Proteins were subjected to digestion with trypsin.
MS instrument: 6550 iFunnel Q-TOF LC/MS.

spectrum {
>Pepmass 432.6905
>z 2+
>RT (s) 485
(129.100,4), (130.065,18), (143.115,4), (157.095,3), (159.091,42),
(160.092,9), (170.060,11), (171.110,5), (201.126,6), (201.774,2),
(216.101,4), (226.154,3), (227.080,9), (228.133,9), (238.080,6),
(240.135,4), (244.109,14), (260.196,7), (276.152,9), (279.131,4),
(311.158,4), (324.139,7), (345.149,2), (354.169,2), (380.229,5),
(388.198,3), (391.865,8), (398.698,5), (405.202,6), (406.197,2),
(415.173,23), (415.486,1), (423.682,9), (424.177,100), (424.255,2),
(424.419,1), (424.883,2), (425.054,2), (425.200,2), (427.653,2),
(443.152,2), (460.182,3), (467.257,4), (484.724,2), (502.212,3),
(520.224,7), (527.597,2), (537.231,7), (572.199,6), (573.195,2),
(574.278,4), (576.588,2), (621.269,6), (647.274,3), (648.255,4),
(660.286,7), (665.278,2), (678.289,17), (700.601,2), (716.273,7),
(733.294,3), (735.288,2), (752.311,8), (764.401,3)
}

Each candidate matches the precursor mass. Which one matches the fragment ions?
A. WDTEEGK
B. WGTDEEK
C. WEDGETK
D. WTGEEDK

B, peptide WGTDEEK. b and y ion matches: 1 for A, 8 for B, 1 for C and 3 for D.

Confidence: near certain
Matched peaks:
424.177  prec-17^2+
159.091  imm. W
678.289  y6
244.109  b2
276.152  y2
160.092  imm. W isotope
423.682  prec-18^2+
660.286  y6-18
520.224  y4
405.202  y3
621.269  y5
460.182  b4
502.212  y4-18
345.149  b3